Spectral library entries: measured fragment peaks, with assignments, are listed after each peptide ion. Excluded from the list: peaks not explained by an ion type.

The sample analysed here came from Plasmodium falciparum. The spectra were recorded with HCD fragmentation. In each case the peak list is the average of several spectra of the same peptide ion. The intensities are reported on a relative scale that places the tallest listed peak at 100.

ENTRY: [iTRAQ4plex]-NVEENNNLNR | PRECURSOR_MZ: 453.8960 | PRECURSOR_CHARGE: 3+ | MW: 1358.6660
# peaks
102.055, 33 immonium E
259.152, 36 b1
289.160, 86 y2
358.218, 100 b2
402.241, 60 y3
487.262, 74 b3
516.275, 38 y4
730.337, 44 b5
How sure: 99%

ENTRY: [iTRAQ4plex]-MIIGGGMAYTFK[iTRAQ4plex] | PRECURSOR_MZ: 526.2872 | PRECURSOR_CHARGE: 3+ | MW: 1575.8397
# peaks
136.076, 97 immonium Y
145.109, 24 tag ion
207.113, 9 internal AY-CO
219.646, 2 y2(2+)
235.108, 4 internal AY
237.124, 8 internal YT-CO
247.109, 2 internal YT-H2O
248.155, 7 a1
265.119, 4 internal YT
274.189, 2 y1-NH3
276.151, 32 b1
291.216, 100 y1
318.146, 2 internal AYT-H2O
336.156, 2 internal AYT
342.697, 3 y4-H2O(2+)
361.240, 7 a2
378.216, 2 y5-H2O(2+)
389.235, 41 b2
438.285, 72 y2
474.325, 7 a3
502.320, 24 b3
521.323, 4 y3-H2O
539.333, 53 y3
559.342, 11 b4
616.364, 14 b5
645.391, 3 a6
673.385, 72 b6
684.388, 6 y4-H2O
702.397, 16 y4
755.424, 2 y5-H2O
773.435, 5 y5
776.432, 8 a7
804.426, 16 b7
875.463, 8 b8
How sure: 99%

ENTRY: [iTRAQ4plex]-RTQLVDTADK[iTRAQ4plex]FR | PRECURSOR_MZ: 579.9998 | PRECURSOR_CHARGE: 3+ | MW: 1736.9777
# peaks
158.092, 6 y1-NH3
175.119, 13 y1
297.695, 30 y3(2+)
429.251, 17 b6(2+)
441.252, 100 y6(2+)
513.289, 7 b3-NH3
530.316, 8 b3
548.302, 5 y8(2+)
573.995, 24 parent-H2O(3+)
574.326, 50 parent-NH3(3+)
594.385, 10 y3
615.408, 7 a4
626.374, 6 b4-NH3
643.401, 10 b4
709.413, 11 y4
763.427, 7 y5-NH3
780.446, 6 y5
857.496, 39 b6
881.496, 6 y6
996.524, 6 y7
1144.607, 6 b9
How sure: 99%

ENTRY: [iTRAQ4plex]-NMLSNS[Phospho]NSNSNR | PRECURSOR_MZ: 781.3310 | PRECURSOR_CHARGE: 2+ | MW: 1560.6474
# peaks
145.109, 26 tag ion
175.118, 6 y1
259.152, 32 b1
272.135, 6 y2-NH3
362.197, 11 a2
390.193, 23 b2
475.280, 19 a3
490.235, 6 y4
503.277, 28 b3
572.297, 20 b4-H2O
577.269, 12 y5
674.286, 7 y6-NH3
691.312, 19 y6
704.351, 8 b5
732.342, 100 parent-H3PO4(2+)
760.334, 12 y7-H3PO4
773.376, 5 b6-H3PO4
874.376, 22 y8-H3PO4
887.414, 6 b7-H3PO4
961.407, 40 y9-H3PO4
1074.492, 10 y10-H3PO4
How sure: 99%